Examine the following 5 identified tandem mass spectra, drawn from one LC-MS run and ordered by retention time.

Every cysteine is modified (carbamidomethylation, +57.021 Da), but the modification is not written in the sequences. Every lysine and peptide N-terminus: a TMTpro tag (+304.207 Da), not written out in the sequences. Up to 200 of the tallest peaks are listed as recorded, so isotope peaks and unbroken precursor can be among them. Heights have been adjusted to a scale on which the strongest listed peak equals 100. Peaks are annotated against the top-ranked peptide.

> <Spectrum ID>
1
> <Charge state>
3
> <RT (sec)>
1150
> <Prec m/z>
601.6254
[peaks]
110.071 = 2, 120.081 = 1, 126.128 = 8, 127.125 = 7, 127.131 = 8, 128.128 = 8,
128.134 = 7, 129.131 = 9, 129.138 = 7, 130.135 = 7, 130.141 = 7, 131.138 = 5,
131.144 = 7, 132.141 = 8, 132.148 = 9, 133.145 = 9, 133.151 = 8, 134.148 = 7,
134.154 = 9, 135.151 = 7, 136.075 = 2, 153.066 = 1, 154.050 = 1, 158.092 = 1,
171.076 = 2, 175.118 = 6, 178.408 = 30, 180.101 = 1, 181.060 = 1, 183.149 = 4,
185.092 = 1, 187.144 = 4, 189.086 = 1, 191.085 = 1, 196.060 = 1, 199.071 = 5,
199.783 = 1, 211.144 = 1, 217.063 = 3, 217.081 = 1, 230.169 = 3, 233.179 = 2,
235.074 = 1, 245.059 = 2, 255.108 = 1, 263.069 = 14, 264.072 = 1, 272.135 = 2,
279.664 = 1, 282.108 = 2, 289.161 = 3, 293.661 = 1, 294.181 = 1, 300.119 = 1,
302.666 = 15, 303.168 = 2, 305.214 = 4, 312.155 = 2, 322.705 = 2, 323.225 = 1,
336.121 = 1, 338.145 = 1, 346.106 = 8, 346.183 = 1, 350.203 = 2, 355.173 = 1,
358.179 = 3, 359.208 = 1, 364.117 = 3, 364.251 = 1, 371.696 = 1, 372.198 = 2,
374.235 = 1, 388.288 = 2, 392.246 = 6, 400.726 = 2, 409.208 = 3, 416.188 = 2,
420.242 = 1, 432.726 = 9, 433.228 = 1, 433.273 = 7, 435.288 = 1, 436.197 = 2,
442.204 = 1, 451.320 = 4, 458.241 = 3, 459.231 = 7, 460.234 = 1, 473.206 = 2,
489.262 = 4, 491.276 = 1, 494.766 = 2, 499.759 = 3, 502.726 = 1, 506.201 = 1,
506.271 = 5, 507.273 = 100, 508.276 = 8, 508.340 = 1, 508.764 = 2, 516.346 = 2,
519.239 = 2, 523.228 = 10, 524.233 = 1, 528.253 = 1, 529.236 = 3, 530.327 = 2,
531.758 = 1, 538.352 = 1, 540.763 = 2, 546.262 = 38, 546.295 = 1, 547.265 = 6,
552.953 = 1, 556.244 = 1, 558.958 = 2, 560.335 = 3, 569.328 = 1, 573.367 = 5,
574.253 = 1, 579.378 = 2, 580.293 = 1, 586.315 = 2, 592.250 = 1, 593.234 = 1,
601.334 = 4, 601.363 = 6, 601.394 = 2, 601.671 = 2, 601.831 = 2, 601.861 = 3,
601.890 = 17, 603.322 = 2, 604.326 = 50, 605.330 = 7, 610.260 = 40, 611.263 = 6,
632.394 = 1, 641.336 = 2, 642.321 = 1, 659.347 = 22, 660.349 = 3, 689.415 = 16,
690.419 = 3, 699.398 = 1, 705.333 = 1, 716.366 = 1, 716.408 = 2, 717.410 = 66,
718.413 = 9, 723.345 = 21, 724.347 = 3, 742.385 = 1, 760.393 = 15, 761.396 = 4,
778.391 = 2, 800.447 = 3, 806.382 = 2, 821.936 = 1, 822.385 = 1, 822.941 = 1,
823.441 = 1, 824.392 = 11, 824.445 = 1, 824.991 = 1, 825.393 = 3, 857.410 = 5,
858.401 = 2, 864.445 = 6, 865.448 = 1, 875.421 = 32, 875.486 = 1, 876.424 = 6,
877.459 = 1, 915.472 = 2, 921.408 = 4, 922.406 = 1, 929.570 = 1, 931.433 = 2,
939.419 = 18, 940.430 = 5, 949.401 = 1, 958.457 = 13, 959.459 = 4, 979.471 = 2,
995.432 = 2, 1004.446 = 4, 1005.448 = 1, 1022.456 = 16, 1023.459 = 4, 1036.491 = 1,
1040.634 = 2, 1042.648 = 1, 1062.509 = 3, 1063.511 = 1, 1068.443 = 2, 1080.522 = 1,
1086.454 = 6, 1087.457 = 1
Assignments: 175.118 y1+ +R, 289.161 y2+ +N, 436.197 y3+ +M[Oxidation], 523.228 y4+ +S, 610.260 y5+ +S, 723.345 y6+ +L, 824.392 y7+ +T, 939.419 y8+ +D, 1086.454 y9+ +M[Oxidation], 392.246 b1+ +S, 507.273 b2+ +D, 604.326 b3+ +P, 717.410 b4+ +L, 864.445 b5+ +M[Oxidation], 979.471 b6+ +D, 1080.522 b7+ +T, 158.092 y1-NH3+, 272.135 y2-NH3+, 372.198 y3-CH4SO+, 459.231 y4-CH4SO+, 506.201 y4-NH3+, 546.262 y5-CH4SO+, 592.250 y5-H2O+, 593.234 y5-NH3+, 659.347 y6-CH4SO+, 705.333 y6-H2O+, 760.393 y7-CH4SO+, 806.382 y7-H2O+, 875.421 y8-CH4SO+, 921.408 y8-H2O+, 1022.456 y9-CH4SO+, 1068.443 y9-H2O+, 489.262 b2-H2O+, 586.315 b3-H2O+, 699.398 b4-H2O+, 800.447 b5-CH4SO+, 915.472 b6-CH4SO+, 1062.509 b7-H2O+, 364.251 a1+, 689.415 a4+, 580.293 prec-CH4SO+++, 183.149 int(PL-CO), 189.086 int(DT-CO), 199.071 int(DT-H2O), 211.144 int(PL), 217.063 int(SM[Oxidation]-H2O), 217.081 int(DT), 235.074 int(SM[Oxidation]), 263.069 int(M[Oxidation]D), 346.106 int(M[Oxidation]DT-H2O), 358.179 int(PLM[Oxidation]), 364.117 int(M[Oxidation]DT), 473.206 int(DPLM[Oxidation]), 574.253 int(PLM[Oxidation]DT), 305.214 cleaved tag, 126.128 tag reporter, 127.125 tag reporter, 127.131 tag reporter, 128.128 tag reporter, 128.134 tag reporter, 129.131 tag reporter, 129.138 tag reporter, 130.135 tag reporter, 130.141 tag reporter, 131.138 tag reporter, 131.144 tag reporter, 132.141 tag reporter, 132.148 tag reporter, 133.145 tag reporter, 133.151 tag reporter, 134.148 tag reporter, 134.154 tag reporter, 135.151 tag reporter, 264.072 int(M[Oxidation]D) iso1, 460.234 y4-CH4SO+ iso1, 508.276 b2+ iso1, 524.233 y4+ iso1, 547.265 y5-CH4SO+ iso1, 605.330 b3+ iso1, 611.263 y5+ iso1, 660.349 y6-CH4SO+ iso1, 690.419 a4+ iso1, 718.413 b4+ iso1, 724.347 y6+ iso1, 761.396 y7-CH4SO+ iso1, 825.393 y7+ iso1, 865.448 b5+ iso1, 876.424 y8-CH4SO+ iso1, 922.406 y8-H2O+ iso1, 940.430 y8+ iso1, 1023.459 y9-CH4SO+ iso1, 1063.511 b7-H2O+ iso1, 1087.457 y9+ iso1
Proposed peptides:
* SDPLM[Oxidation]DTLSSM[Oxidation]NR (secure)

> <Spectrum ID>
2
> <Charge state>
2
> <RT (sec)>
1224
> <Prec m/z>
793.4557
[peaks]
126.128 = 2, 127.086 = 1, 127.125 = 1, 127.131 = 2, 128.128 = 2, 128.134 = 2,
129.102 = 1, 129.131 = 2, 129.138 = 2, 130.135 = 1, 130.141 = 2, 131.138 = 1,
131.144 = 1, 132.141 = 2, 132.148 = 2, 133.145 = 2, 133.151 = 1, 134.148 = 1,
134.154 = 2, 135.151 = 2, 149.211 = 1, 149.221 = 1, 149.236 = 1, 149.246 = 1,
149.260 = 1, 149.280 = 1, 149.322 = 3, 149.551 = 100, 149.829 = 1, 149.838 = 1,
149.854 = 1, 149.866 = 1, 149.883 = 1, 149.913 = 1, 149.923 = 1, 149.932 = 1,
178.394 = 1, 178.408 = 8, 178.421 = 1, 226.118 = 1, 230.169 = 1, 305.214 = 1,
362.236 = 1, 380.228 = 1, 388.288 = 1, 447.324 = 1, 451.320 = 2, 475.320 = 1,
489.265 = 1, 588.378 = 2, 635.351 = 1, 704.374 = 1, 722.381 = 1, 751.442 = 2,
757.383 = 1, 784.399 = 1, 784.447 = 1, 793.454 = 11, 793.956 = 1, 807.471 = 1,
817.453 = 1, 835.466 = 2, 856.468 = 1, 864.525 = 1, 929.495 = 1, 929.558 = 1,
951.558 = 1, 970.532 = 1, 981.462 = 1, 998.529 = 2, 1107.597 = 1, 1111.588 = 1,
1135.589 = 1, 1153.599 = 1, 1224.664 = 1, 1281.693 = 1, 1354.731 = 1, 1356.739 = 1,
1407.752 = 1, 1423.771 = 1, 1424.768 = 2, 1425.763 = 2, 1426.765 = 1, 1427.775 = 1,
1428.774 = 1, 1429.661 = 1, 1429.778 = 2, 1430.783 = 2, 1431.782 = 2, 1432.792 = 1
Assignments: 451.320 y1+ +K, 588.378 y2+ +H, 751.442 y3+ +Y, 864.525 y4+ +I, 951.558 y5+ +S, 1111.588 y6+ +C, 1224.664 y7+ +L, 362.236 b1+ +G, 475.320 b2+ +L, 635.351 b3+ +C, 722.381 b4+ +S, 835.466 b5+ +I, 998.529 b6+ +Y, 1135.589 b7+ +H, 704.374 b4-H2O+, 817.453 b5-H2O+, 447.324 a2+, 807.471 a5+, 970.532 a6+, 1107.597 a7+, 784.447 prec-H2O++, 793.454 prec++, 305.214 cleaved tag, 126.128 tag reporter, 127.125 tag reporter, 127.131 tag reporter, 128.128 tag reporter, 128.134 tag reporter, 129.131 tag reporter, 129.138 tag reporter, 130.135 tag reporter, 130.141 tag reporter, 131.138 tag reporter, 131.144 tag reporter, 132.141 tag reporter, 132.148 tag reporter, 133.145 tag reporter, 133.151 tag reporter, 134.148 tag reporter, 134.154 tag reporter, 135.151 tag reporter, 793.956 prec++ iso1
Proposed peptides:
* GLCSIYHK (probable)

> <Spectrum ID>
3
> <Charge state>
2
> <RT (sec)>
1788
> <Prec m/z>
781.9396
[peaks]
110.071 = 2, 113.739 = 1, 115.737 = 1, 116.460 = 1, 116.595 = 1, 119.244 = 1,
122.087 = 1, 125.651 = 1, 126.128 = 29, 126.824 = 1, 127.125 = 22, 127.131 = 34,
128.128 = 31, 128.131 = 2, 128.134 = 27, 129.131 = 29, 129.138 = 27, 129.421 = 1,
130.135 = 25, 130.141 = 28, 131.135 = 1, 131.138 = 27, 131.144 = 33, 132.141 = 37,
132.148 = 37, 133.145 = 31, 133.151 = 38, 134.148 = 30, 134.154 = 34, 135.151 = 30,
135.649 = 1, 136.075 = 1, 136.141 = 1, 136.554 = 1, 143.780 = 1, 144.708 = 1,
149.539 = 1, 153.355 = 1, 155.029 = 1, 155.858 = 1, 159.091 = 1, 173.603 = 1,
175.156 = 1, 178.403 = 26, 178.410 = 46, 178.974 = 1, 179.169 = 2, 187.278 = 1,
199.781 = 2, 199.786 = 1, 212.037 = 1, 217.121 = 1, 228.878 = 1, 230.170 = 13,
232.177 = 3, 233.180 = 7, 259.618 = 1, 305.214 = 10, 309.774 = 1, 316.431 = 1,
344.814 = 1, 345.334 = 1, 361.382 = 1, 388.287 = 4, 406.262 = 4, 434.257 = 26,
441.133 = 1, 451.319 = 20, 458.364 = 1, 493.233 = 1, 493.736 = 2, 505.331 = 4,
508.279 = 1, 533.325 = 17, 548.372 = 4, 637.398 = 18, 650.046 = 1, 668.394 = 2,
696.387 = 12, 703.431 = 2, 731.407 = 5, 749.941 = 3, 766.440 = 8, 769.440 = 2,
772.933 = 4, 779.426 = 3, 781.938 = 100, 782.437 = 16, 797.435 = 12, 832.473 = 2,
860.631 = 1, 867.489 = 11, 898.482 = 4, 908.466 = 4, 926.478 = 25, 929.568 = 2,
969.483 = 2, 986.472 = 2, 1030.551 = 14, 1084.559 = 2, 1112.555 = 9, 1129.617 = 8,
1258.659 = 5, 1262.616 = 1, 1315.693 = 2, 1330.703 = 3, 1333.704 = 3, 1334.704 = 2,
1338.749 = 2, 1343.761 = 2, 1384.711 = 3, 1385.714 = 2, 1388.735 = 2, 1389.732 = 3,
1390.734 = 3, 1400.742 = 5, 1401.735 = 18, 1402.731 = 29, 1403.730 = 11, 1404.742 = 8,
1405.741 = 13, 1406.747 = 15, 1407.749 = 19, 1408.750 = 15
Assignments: 451.319 y1+ +K, 637.398 y2+ +W, 766.440 y3+ +E, 867.489 y4+ +T, 1030.551 y5+ +Y, 1129.617 y6+ +V, 434.257 b1+ +E, 533.325 b2+ +V, 696.387 b3+ +Y, 797.435 b4+ +T, 926.478 b5+ +E, 1112.555 b6+ +W, 779.426 b4-H2O+, 908.466 b5-H2O+, 406.262 a1+, 505.331 a2+, 668.394 a3+, 769.440 a4+, 898.482 a5+, 1084.559 a6+, 772.933 prec-H2O++, 781.938 prec++, 136.075 immonium Y, 159.091 immonium W, 305.214 cleaved tag, 126.128 tag reporter, 127.125 tag reporter, 127.131 tag reporter, 128.128 tag reporter, 128.131 tag reporter, 128.134 tag reporter, 129.131 tag reporter, 129.138 tag reporter, 130.135 tag reporter, 130.141 tag reporter, 131.135 tag reporter, 131.138 tag reporter, 131.144 tag reporter, 132.141 tag reporter, 132.148 tag reporter, 133.145 tag reporter, 133.151 tag reporter, 134.148 tag reporter, 134.154 tag reporter, 135.151 tag reporter, 782.437 prec++ iso1
Proposed peptides:
* EVYTEWK (secure)

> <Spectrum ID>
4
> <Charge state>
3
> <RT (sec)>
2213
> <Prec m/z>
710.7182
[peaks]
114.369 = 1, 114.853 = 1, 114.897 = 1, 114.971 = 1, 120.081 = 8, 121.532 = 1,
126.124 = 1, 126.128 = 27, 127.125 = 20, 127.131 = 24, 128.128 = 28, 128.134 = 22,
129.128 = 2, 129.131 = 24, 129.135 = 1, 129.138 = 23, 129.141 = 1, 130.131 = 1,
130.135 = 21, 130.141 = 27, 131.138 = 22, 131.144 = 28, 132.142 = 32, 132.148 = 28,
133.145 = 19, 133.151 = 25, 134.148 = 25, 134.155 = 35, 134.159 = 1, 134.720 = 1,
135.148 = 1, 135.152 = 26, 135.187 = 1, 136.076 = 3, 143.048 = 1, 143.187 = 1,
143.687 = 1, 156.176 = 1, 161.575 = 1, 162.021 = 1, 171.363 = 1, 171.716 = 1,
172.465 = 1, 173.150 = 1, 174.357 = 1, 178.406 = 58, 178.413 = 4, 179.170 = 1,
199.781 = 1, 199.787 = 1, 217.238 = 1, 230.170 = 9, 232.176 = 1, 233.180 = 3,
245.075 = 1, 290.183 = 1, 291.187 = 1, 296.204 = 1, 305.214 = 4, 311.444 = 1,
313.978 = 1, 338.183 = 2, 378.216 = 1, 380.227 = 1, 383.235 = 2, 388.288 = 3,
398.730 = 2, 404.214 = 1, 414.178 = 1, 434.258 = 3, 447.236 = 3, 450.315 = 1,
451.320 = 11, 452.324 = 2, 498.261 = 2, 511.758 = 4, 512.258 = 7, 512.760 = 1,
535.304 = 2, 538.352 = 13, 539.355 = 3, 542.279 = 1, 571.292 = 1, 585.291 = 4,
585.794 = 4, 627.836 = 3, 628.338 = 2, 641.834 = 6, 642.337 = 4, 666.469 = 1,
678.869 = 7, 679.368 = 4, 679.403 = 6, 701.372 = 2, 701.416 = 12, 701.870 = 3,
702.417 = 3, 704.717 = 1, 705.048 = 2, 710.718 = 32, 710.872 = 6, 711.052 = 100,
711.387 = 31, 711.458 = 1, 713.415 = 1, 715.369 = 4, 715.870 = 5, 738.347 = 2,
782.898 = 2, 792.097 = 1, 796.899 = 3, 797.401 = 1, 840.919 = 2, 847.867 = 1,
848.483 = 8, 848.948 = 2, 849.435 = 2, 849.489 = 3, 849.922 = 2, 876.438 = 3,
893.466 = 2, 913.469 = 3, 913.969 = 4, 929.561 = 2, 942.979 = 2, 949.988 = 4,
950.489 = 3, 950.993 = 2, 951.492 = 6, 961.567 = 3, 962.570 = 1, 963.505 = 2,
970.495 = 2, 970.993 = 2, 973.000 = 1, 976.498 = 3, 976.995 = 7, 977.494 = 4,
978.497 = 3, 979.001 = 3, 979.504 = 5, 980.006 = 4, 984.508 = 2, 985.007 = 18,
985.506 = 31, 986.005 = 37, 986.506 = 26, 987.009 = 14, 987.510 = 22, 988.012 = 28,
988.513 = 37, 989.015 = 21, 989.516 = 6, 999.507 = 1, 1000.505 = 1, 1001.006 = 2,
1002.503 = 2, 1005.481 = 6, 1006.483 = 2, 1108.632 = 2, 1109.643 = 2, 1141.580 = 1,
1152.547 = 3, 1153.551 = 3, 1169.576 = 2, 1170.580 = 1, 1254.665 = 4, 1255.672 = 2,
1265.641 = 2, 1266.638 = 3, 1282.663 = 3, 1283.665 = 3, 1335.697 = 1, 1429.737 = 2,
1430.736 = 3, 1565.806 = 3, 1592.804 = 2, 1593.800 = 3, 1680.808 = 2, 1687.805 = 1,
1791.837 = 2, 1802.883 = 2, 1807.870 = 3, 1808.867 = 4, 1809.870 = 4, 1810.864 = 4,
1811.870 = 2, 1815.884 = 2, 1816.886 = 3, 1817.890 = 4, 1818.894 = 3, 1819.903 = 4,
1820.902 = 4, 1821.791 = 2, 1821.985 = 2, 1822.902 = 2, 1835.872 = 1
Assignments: 451.320 y1+ +K, 538.352 y2+ +S, 701.416 y3+ +Y, 848.483 y4+ +F, 961.567 y5+ +I, 1108.632 y6+ +F, 848.948 y11++, 434.258 b1+ +E, 535.304 b2+ +T, 893.466 b5+ +SRD, 447.236 b5++, 511.758 b6++ +E, 1169.576 b7+ +F, 585.291 b7++, 1282.663 b8+ +I, 641.834 b8++, 1429.737 b9+ +F, 715.369 b9++, 1592.804 b10+ +Y, 796.899 b10++, 876.438 b5-NH3+, 1005.481 b6-NH3+, 1152.547 b7-NH3+, 1265.641 b8-NH3+, 1141.580 a7+, 1254.665 a8+, 704.717 prec-H2O+++, 705.048 prec-NH3+++, 710.718 prec+++, 571.292 int(FIFY), 120.081 immonium F, 136.076 immonium Y, 305.214 cleaved tag, 126.124 tag reporter, 126.128 tag reporter, 127.125 tag reporter, 127.131 tag reporter, 128.128 tag reporter, 128.134 tag reporter, 129.128 tag reporter, 129.131 tag reporter, 129.135 tag reporter, 129.138 tag reporter, 129.141 tag reporter, 130.131 tag reporter, 130.135 tag reporter, 130.141 tag reporter, 131.138 tag reporter, 131.144 tag reporter, 132.142 tag reporter, 132.148 tag reporter, 133.145 tag reporter, 133.151 tag reporter, 134.148 tag reporter, 134.155 tag reporter, 134.159 tag reporter, 135.148 tag reporter, 135.152 tag reporter, 452.324 y1+ iso1, 539.355 y2+ iso1, 585.794 b7++ iso1, 642.337 b8++ iso1, 702.417 y3+ iso1, 715.870 b9++ iso1, 797.401 b10++ iso1, 849.489 y4+ iso1, 962.570 y5+ iso1, 1006.483 b6-NH3+ iso1, 1109.643 y6+ iso1, 1153.551 b7-NH3+ iso1, 1170.580 b7+ iso1, 1255.672 a8+ iso1, 1283.665 b8+ iso1, 1430.736 b9+ iso1, 1593.800 b10+ iso1
Proposed peptides:
* ETSRDEFIFYSK (secure)

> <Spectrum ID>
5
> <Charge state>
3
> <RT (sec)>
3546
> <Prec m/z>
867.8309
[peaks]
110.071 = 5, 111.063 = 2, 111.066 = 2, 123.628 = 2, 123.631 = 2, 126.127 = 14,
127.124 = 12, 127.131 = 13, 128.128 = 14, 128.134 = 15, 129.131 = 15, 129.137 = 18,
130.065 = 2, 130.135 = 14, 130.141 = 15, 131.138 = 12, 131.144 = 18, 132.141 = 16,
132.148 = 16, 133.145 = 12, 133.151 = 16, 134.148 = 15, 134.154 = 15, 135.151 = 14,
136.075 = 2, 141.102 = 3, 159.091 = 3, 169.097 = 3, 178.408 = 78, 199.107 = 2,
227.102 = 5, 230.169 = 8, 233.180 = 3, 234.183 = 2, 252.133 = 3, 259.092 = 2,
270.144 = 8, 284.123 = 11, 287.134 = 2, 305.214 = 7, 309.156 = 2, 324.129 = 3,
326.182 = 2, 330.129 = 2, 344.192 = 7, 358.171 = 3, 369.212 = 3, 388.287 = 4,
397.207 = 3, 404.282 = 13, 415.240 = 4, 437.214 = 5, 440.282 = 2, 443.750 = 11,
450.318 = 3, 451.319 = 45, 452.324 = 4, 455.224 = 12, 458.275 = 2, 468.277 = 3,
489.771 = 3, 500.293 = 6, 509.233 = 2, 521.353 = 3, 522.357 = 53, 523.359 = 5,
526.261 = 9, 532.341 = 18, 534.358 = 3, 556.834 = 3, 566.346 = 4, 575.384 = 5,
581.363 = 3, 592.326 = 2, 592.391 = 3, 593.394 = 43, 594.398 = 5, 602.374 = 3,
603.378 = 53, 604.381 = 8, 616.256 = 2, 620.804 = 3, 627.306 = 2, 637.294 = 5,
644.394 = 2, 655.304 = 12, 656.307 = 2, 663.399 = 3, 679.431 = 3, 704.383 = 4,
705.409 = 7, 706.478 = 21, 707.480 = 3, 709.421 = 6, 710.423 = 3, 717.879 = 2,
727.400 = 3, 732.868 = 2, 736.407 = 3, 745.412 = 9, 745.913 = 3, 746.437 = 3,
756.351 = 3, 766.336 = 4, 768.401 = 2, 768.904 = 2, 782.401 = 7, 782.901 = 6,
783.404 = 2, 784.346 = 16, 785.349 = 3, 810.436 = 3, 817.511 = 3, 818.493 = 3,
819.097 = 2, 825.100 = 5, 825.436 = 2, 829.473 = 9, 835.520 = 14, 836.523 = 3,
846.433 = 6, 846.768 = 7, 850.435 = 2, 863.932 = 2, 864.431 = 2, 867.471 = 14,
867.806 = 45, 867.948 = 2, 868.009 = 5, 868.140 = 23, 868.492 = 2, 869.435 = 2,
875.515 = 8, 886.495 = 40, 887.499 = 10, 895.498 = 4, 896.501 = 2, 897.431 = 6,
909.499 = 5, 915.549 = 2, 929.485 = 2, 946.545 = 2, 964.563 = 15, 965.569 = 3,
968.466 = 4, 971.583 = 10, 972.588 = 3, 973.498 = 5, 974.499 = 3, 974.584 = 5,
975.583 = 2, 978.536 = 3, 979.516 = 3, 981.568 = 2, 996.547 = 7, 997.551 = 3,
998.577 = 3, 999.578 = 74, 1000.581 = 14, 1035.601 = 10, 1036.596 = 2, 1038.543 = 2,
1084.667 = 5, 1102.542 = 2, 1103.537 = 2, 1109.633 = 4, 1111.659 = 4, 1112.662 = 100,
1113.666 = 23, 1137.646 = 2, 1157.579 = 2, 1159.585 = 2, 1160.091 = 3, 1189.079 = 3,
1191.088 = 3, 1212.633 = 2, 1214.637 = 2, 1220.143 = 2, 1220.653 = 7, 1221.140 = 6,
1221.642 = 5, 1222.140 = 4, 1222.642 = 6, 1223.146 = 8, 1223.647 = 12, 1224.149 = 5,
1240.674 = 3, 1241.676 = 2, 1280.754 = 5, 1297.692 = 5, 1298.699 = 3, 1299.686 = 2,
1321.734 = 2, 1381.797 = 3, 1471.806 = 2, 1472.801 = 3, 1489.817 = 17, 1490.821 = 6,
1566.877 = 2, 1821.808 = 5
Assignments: 451.319 y1+ +K, 522.357 y2+ +A, 593.394 y3+ +A, 706.478 y4+ +L, 835.520 y5+ +E, 964.563 y6+ +E, 1035.601 y7+ +A, 1321.734 y10+ +TGQ, 1489.817 y12+ +PA, 745.412 y12++, 404.282 b1+ +V, 532.341 b2+ +Q, 603.378 b3+ +A, 829.473 b5+ +PE, 886.495 b6+ +G, 999.578 b7+ +L, 1112.662 b8+ +I, 1280.754 b10+ +PA, 1381.797 b11+ +T, 1566.877 b13+ +GQ, 817.511 y5-H2O+, 818.493 y5-NH3+, 946.545 y6-H2O+, 1471.806 y12-H2O+, 1472.801 y12-NH3+, 736.407 y12-H2O++, 981.568 b7-H2O+, 575.384 a3+, 971.583 a7+, 1084.667 a8+, 141.102 int(AP-CO), 169.097 int(AP), 199.107 int(PE-CO), 227.102 int(PE), 252.133 int(PAT-H2O), 259.092 int(EE), 270.144 int(PAT), 284.123 int(PEG), 287.134 int(TGQ), 330.129 int(AEE), 358.171 int(ATGQ), 397.207 int(PEGL), 455.224 int(PATGQ), 526.261 int(PATGQA), 305.214 cleaved tag, 126.127 tag reporter, 127.124 tag reporter, 127.131 tag reporter, 128.128 tag reporter, 128.134 tag reporter, 129.131 tag reporter, 129.137 tag reporter, 130.135 tag reporter, 130.141 tag reporter, 131.138 tag reporter, 131.144 tag reporter, 132.141 tag reporter, 132.148 tag reporter, 133.145 tag reporter, 133.151 tag reporter, 134.148 tag reporter, 134.154 tag reporter, 135.151 tag reporter, 452.324 y1+ iso1, 523.359 y2+ iso1, 594.398 y3+ iso1, 604.381 b3+ iso1, 707.480 y4+ iso1, 745.913 y12++ iso1, 836.523 y5+ iso1, 887.499 b6+ iso1, 965.569 y6+ iso1, 972.588 a7+ iso1, 1000.581 b7+ iso1, 1036.596 y7+ iso1, 1113.666 b8+ iso1, 1490.821 y12+ iso1
Proposed peptides:
* VQAPEGLIPATGQAEELAAK (secure)

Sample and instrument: The sample was prepared from Homo sapiens. Protease used: trypsin. MS2 spectra: HCD, acquired on Orbitrap Fusion Lumos.